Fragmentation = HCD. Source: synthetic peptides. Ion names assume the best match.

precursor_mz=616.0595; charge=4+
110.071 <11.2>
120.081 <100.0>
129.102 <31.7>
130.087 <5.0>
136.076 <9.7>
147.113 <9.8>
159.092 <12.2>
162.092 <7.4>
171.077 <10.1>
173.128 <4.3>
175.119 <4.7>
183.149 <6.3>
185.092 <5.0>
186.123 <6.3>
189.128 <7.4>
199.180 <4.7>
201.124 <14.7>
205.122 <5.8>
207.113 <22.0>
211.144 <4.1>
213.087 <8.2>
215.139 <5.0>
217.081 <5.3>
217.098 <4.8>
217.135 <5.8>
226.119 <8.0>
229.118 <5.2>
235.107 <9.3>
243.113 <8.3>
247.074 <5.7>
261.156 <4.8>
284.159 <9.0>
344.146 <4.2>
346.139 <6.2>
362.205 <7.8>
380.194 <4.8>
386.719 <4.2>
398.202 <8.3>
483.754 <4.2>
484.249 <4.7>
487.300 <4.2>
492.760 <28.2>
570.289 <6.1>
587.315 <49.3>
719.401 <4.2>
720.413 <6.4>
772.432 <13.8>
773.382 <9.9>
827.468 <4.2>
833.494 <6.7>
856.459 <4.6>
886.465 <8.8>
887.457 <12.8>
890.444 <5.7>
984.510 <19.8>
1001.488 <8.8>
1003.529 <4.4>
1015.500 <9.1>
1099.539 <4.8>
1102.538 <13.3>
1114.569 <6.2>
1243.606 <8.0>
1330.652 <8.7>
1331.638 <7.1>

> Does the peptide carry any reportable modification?
No modification to report.

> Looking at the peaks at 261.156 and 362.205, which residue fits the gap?
Difference 101.049, in line with threonine (T) (residue mass 101.048).

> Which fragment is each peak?
120.081 → F immonium
587.315 → y5
129.102 → y1-H2O
492.760 → y9²⁺
207.113 → a2
984.510 → y9
201.124 → internal DI-CO
772.432 → y7
887.457 → y8
159.092 → W immonium
147.113 → y1
235.107 → b2
398.202 → internal PDGK
213.087 → internal DP
226.119 → internal PQ
362.205 → y3
186.123 → internal GK
346.139 → b3-H2O
570.289 → y5-NH3
247.074 → internal MD
890.444 → b7
217.081 → internal SE
229.118 → internal DI
130.087 → y1-NH3
185.092 → internal DP-CO
1099.539 → y10
217.098 → b2-H2O
261.156 → y2
484.249 → y9-NH3²⁺
1003.529 → b8
344.146 → internal DID
386.719 → y7²⁺
483.754 → y9-H2O²⁺

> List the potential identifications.
FSELWRAIMDIDPDGKPQTNK
ID confidence: 0.99
Close rivals: -